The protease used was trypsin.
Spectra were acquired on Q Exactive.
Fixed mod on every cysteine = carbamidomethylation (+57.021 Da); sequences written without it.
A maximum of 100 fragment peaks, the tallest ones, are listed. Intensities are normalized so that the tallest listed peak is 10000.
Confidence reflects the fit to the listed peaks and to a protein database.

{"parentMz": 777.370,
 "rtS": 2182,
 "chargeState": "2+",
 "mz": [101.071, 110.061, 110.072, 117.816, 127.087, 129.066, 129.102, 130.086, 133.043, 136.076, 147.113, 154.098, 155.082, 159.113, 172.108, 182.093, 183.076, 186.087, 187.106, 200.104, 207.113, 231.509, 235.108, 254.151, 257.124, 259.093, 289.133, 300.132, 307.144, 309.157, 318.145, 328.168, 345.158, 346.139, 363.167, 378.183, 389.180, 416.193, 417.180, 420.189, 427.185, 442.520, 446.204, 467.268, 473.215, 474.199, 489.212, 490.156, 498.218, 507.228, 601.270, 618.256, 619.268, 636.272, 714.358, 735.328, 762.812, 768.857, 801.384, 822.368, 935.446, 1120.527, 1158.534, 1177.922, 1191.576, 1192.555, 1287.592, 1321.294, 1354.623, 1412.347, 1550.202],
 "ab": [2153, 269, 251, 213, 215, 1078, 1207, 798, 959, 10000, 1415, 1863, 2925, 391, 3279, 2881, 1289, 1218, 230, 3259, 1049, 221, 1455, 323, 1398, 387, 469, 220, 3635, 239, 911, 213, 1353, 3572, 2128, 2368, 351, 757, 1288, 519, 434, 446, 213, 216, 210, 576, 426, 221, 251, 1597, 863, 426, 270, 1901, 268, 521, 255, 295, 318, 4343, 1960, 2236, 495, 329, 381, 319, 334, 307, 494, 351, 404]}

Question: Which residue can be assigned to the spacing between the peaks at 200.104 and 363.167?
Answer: The observed gap, 163.063, agrees with the residue mass of tyrosine (Y), 163.063.

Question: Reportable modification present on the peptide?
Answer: Negative.

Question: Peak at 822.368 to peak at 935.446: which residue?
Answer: For a gap of 113.078, the match is leucine or isoleucine (L/I), with residue mass 113.084.

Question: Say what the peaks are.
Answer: 147.113 [y1 +K] | 307.144 [y2 +C] | 378.183 [y3 +A] | 507.228 [y4 +E] | 636.272 [y5 +E] | 735.328 [y6 +V] | 822.368 [y7 +S] | 935.446 [y8 +I] | 1120.527 [y10 +GQ] | 1191.576 [y11 +A] | 1354.623 [y12 +Y] | 200.104 [b2 +QA] | 363.167 [b3 +Y] | 129.102 [y1-H2O] | 130.086 [y1-NH3] | 289.133 [y2-H2O] | 489.212 [y4-H2O] | 618.256 [y5-H2O] | 182.093 [b2-H2O] | 183.076 [b2-NH3] | 345.158 [b3-H2O] | 346.139 [b3-NH3] | 416.193 [b4-H2O] | 417.180 [b4-NH3] | 473.215 [b5-H2O] | 474.199 [b5-NH3] | 601.270 [b6-H2O] | 714.358 [b7-H2O] | 801.384 [b8-H2O] | 1158.534 [b11-H2O] | 101.071 [a1] | 172.108 [a2] | 768.857 [precursor-NH3 2+] | 129.066 [internal AG] | 159.113 [internal SV-CO] | 186.087 [internal GQ] | 187.106 [internal SV] | 207.113 [internal AY-CO] | 235.108 [internal AY] | 257.124 [internal AGQ] | 259.093 [internal EE] | 420.189 [internal YAGQ] | 133.043 [imm C(cam)] | 136.076 [imm Y]

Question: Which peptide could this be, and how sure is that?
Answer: QAYAGQISVEEACK
ID confidence: confident, 99%

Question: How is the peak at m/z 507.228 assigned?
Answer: m/z 507.228 is identified as y4, representing the last 4 residues (EACK), charge 1+.